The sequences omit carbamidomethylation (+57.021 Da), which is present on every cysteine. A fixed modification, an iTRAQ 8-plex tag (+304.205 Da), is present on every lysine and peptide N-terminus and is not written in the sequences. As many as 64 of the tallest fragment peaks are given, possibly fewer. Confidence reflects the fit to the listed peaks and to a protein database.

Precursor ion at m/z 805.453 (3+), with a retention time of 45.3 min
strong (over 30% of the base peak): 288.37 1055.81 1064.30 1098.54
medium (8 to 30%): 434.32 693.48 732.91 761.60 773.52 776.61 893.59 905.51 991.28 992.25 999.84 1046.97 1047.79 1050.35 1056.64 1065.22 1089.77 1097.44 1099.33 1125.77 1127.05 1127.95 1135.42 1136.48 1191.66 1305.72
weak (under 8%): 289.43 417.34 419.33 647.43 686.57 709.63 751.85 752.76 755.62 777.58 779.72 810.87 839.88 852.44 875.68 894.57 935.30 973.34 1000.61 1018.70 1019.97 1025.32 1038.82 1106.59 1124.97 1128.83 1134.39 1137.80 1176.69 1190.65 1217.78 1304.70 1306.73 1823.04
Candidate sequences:
* EGREEIAKVTFEELR, confident, 99%
Mods: only the fixed ones
Calculated mass: 2413.3426 Da
Bond coverage: 11 of 14
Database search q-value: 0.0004
Source protein: Acetoacetyl-CoA synthetase (Aacs, Q9JMI1)
Measured neutral mass: 2413.337 Da
Order not shown by the fragments: G2-R3, V9-T10, L14-R15
Peak assignments:
- 288.37: y2
- 417.34: y3
- 693.48: y5
- 893.59: y7
- 755.62: y10 2+
- 434.32: b1
- 647.43: b3
- 776.61: b4
- 905.51: b5
- 1018.70: b6
- 1089.77: b7
- 761.60: b8 2+
- 935.30: b11 2+
- 999.84: b12 2+
- 1064.30: b13 2+
- 894.57: y7 isotope

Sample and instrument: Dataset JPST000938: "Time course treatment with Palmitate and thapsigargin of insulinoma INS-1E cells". Source species: Rattus rattus. Sample details: material: INS-1E insulinoma cells; strain: INS-1E. The peptides result from digestion with trypsin. Fragmentation: CID; instrument: LTQ Orbitrap Velos. The fragment scans are low resolution (about ±0.5 m/z).